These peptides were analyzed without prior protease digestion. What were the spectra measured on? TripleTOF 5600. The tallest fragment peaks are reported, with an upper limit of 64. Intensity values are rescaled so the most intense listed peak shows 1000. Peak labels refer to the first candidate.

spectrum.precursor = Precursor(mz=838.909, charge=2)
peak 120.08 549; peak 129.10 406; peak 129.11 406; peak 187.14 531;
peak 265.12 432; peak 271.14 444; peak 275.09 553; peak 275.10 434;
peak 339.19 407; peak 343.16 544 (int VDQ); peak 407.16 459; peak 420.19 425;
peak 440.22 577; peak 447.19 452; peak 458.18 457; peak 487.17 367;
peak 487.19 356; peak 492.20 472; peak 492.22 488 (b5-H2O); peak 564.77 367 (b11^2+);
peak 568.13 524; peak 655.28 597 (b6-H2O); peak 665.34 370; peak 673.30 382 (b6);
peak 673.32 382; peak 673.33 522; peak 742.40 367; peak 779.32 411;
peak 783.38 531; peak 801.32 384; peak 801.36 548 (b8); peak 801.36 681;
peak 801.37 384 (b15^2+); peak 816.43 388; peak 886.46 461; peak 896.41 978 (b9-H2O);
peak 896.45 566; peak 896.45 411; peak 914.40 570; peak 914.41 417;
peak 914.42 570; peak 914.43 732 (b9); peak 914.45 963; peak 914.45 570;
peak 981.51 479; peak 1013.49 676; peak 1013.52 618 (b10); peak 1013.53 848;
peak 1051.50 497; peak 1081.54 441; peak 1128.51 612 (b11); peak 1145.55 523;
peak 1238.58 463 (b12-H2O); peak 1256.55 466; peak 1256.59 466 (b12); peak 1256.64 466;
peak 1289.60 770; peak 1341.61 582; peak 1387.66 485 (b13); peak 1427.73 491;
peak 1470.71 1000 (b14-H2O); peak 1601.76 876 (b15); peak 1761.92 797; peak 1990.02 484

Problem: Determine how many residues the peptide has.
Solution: The peptide has 16 residues.

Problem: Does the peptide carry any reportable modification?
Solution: No, none.

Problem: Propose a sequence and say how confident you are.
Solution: {"EAATHYGAIVDQMTLG": "99%"}